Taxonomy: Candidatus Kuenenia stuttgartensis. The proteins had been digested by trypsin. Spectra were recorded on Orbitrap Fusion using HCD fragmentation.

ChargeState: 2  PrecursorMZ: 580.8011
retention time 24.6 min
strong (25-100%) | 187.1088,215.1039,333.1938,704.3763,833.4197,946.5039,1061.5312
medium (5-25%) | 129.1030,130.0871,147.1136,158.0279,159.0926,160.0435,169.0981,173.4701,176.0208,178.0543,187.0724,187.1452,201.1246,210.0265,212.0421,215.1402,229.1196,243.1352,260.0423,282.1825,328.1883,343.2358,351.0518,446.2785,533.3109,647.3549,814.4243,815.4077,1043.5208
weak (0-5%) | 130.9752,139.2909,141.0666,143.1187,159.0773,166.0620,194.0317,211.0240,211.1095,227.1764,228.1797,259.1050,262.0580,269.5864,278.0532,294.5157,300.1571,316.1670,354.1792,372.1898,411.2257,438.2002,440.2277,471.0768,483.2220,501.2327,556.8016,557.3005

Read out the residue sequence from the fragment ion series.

The neutral mass calculated from the precursor m/z 580.8011 and charge 2+ is 1159.588 Da.

In the y series, reading runs from the C-terminus and begins at water plus a proton (19.018):
y1 147.1136: +128.0958 = K
y2 333.1938: +186.0802 = W
y3 446.2785: +113.0847 = L/I
y4 533.3109: +87.0324 = S
y5 647.3549: +114.0440 = N
y6 704.3763: +57.0214 = G
y7 833.4197: +129.0434 = E
y8 946.5039: +113.0842 = L/I
y9 1061.5312: +115.0273 = D
Mass difference, last y ion to MH+: 99.06 = V

b series, N-terminal residue first, counted from a proton (1.007):
b2 215.1039: +214.0966 = maybe D + V; order not shown
b3 328.1883: +113.0844 = L/I

The peptide that matches is VDLEGNSLWK, with a calculated mass of 1159.587 Da. The masses do not tell L from I, so that choice is not read from the ladders.

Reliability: 0.99
Fragment ions:
ion	m/z
y1-H2O	129.1030
y1-NH3	130.0871
y1	147.1136
internal EG-CO	159.0773
imm W	159.0926
internal EG	187.0724
a2	187.1088
internal SL	201.1246
b2	215.1039
internal LE-CO	215.1402
internal DL	229.1196
internal LE	243.1352
internal GNS	259.1050
internal LEG	300.1571
y2-NH3	316.1670
b3	328.1883
y2	333.1938
internal GNSL	372.1898
y3	446.2785
y4	533.3109
y5	647.3549
y6	704.3763
y7-H2O	815.4077
y7	833.4197
y8	946.5039
y9-H2O	1043.5208
y9	1061.5312